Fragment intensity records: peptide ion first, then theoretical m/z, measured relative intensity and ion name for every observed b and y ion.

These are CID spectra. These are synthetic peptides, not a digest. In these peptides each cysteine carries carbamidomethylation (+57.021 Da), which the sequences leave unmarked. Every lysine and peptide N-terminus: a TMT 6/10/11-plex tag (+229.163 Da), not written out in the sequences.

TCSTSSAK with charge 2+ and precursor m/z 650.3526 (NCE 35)
969.49 / 999 y7
924.43 / 400 b7
853.39 / 300 b6
809.46 / 579 y6
766.36 / 290 b5
722.42 / 490 y5
679.33 / 350 b4
621.38 / 799 y4
578.28 / 280 b3
534.34 / 789 y3
491.25 / 360 b2
447.31 / 470 y2
376.28 / 779 y1
331.22 / 290 b1

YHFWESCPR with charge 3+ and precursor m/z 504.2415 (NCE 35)
981.42 / 30 y7
863.44 / 30 b4
834.36 / 410 y6
677.36 / 440 b3
648.28 / 809 y5
620.28 / 20 b7^2
540.26 / 40 b6^2
530.29 / 999 b2
519.23 / 519 y4
496.75 / 20 b5^2
491.22 / 40 y7^2
432.20 / 529 y3
417.68 / 50 y6^2
393.23 / 100 b1
339.18 / 180 b3^2
272.17 / 50 y2
265.65 / 110 b2^2
175.12 / 40 y1

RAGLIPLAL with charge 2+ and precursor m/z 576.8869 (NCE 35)
1021.67 / 20 b8
950.63 / 110 b7
740.50 / 599 b5
627.41 / 80 b4
526.36 / 30 y5
511.34 / 999 b8^2
475.82 / 839 b7^2
419.28 / 310 b6^2
413.28 / 230 y4
386.27 / 10 b1
370.75 / 100 b5^2
316.22 / 10 y3
314.21 / 30 b4^2
203.14 / 30 y2

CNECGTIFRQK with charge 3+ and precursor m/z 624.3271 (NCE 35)
1211.54 / 43 b8
1064.47 / 261 b7
951.39 / 391 b6
920.59 / 43 y5
850.34 / 348 b5
807.50 / 87 y4
793.32 / 174 b4
748.35 / 348 b10^2
741.39 / 695 y10^2
684.32 / 825 b9^2
660.44 / 43 y3
633.29 / 521 b3
619.85 / 43 y8^2
539.83 / 217 y7^2
511.32 / 87 y6^2
504.33 / 999 y2
460.80 / 43 y5^2
404.26 / 87 y4^2
390.20 / 217 b1
376.28 / 565 y1
330.72 / 87 y3^2

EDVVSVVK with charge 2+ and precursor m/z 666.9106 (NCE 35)
974.61 / 200 y7
957.55 / 260 b7
859.58 / 679 y6
858.48 / 230 b6
760.51 / 450 y5
759.41 / 220 b5
672.38 / 150 b4
661.44 / 100 y4
574.41 / 170 y3
573.31 / 470 b3
475.34 / 420 y2
474.24 / 999 b2
376.28 / 380 y1
359.21 / 130 b1
331.23 / 60 y4^2

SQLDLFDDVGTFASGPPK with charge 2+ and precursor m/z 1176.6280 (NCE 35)
1976.98 / 20 b17
1908.00 / 50 y16
1879.93 / 30 b16
1794.91 / 130 y15
1782.87 / 310 b15
1725.85 / 210 b14
1679.88 / 509 y14
1638.82 / 270 b13
1567.78 / 230 b12
1566.80 / 200 y13
1420.72 / 230 b11
1419.73 / 250 y12
1319.67 / 130 b10
1304.70 / 669 y11
1262.65 / 340 b9
1189.68 / 490 y10
1163.58 / 559 b8
1090.61 / 539 y9
1048.55 / 929 b7
1033.59 / 100 y8
933.52 / 310 b6
932.54 / 260 y7
786.46 / 340 b5
785.47 / 330 y6
714.43 / 460 y5
673.37 / 999 b4
627.40 / 480 y4
570.38 / 509 y3
558.34 / 120 b3
473.33 / 170 y2
445.26 / 110 b2
376.28 / 140 y1

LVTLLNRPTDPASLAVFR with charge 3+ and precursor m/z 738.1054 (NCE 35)
1173.63 / 50 y11
1019.60 / 20 b17^2
946.06 / 50 b16^2
935.53 / 60 y17^2
896.53 / 50 b15^2
886.00 / 20 y16^2
883.58 / 20 b6
861.01 / 250 b14^2
860.50 / 519 y8
804.47 / 10 b13^2
769.54 / 30 b5
676.91 / 999 b10^2
656.45 / 50 b4
543.37 / 20 b3
520.34 / 80 b7^2
442.32 / 20 b2
343.25 / 30 b1

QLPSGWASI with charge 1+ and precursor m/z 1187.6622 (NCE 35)
1056.57 / 659 b8
969.54 / 999 b7
898.50 / 809 b6
830.44 / 310 y8
717.36 / 350 y7
712.42 / 240 b5
655.40 / 150 b4
568.37 / 50 b3
471.31 / 619 b2
358.23 / 220 b1

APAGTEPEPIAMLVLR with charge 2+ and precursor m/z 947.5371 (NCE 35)
1719.96 / 50 b15
1606.87 / 20 b14
1593.87 / 709 y15
1507.80 / 30 b13
1496.81 / 40 y14
1425.78 / 120 y13
1394.72 / 30 b12
1368.76 / 70 y12
1267.71 / 130 y11
1263.68 / 40 b11
1192.64 / 50 b10
1138.67 / 999 y10
1041.61 / 30 y9
982.50 / 260 b8
912.57 / 430 y8
853.46 / 10 b7
815.52 / 10 y7
797.44 / 140 y15^2
756.41 / 410 b6
702.43 / 60 y6
684.88 / 10 y12^2
631.40 / 30 y5
627.37 / 80 b5
526.32 / 50 b4
500.36 / 30 y4
469.30 / 50 b3
456.79 / 10 y8^2
398.26 / 20 b2
387.27 / 10 y3
301.21 / 150 b1

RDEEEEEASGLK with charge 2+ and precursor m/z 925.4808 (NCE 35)
1474.69 / 370 b11
1464.69 / 430 y11
1361.60 / 150 b10
1349.66 / 549 y10
1304.58 / 150 b9
1220.62 / 470 y9
1217.55 / 230 b8
1146.51 / 789 b7
1091.58 / 519 y8
1017.47 / 629 b6
962.54 / 599 y7
888.43 / 679 b5
833.49 / 659 y6
759.38 / 599 b4
737.85 / 60 b11^2
732.85 / 20 y11^2
704.45 / 999 y5
681.30 / 50 b10^2
652.79 / 10 b9^2
633.41 / 460 y4
630.34 / 240 b3
609.28 / 20 b8^2
573.76 / 40 b7^2
546.38 / 370 y3
501.30 / 689 b2
489.36 / 160 y2
386.27 / 250 b1
376.28 / 599 y1